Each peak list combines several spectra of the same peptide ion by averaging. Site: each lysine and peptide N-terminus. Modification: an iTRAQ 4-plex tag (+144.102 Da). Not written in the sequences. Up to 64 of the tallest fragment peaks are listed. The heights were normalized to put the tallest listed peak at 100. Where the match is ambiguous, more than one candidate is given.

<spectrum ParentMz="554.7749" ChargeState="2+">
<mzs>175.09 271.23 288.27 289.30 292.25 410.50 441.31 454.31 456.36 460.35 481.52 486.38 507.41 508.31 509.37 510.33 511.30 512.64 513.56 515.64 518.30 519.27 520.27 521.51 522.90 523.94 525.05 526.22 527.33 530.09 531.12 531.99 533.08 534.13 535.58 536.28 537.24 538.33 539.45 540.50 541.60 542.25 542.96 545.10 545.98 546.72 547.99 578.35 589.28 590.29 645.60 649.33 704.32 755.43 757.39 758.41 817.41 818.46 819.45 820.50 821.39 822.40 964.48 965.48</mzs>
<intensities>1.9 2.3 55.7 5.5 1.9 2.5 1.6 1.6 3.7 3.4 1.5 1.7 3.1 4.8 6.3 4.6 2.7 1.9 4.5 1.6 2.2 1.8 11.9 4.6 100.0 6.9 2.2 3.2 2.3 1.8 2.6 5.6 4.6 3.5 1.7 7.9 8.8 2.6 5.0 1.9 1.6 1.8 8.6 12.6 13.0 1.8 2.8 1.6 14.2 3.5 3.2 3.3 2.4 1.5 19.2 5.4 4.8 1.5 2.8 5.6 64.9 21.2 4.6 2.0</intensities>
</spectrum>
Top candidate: M[Oxidation]IDEGDLR - 0.99
Modified residues: oxidation on M1; Monoisotopic mass: 1107.5352 Da; Cleavages seen: 6 of 7; From protein: Geranylgeranyl diphosphate reductase, chloroplastic (CHLP, Q9CA67); Location: 370-377; Stretches of unproven order: G5-D6
Fragment annotation:
175.09  y(1)
271.23  y(2)-NH3
288.27  y(2)
460.35  y(4)
520.27  b(3)
545.98  parent-H2O(2+)
589.28  y(5)
590.29  y(5) isotope
649.33  b(4)
704.32  y(6)
817.41  y(7)
818.46  y(7) isotope
821.39  b(6)
822.40  b(6) isotope

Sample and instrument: This sample is of Arabidopsis thaliana origin. MS/MS fragmentation: CID. Expect fragment mass errors of up to 0.5 m/z.